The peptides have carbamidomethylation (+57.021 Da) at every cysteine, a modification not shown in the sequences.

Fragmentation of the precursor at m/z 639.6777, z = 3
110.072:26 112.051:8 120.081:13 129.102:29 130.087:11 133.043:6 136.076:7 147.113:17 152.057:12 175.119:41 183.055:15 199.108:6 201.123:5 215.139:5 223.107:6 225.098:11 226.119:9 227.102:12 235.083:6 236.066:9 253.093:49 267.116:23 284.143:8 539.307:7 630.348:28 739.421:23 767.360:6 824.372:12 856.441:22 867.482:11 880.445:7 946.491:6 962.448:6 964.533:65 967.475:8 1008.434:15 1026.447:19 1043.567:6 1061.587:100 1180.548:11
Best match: KEVTTAPEPPQSLNLHR [0.90]
Chemical formula: C83H137N25O27
Calculated mass: 1916.0116 Da
Precursor mass error: -0.2 ppm
Share of listed intensity explained: 53%
Backbone bonds with an ion: 7 of 16
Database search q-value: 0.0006
Taxon: Spodoptera frugiperda
Neutral mass: 1916.011 Da
Order taken from the database: K1-A6, P7-E8, S12-L13, N14-H16
Interpreted peaks: 110.072: Imm-H, 175.119: y1, 199.108: int PE-CO, 201.123: int VT, 226.119: int PQ, 227.102: int PE, 539.307: y4, 630.348: b6, 739.421: y6, 856.441: b8, 867.482: y7, 964.533: y8, 1043.567: y9-H2O, 1061.587: y9

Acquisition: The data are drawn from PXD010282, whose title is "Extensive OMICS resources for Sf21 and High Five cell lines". The study covers Spodoptera frugiperda and Trichoplusia ni. Sample details: strain: Sf21; material: cells; extract: tryptic peptides, high pH reversed-phase prefractionated; method: MaxQuant Andromeda peak list, HCD FTMS. The digesting enzyme was trypsin. Peaks come from MaxQuant's processed lists, in which most multiply charged fragments are given as 1+.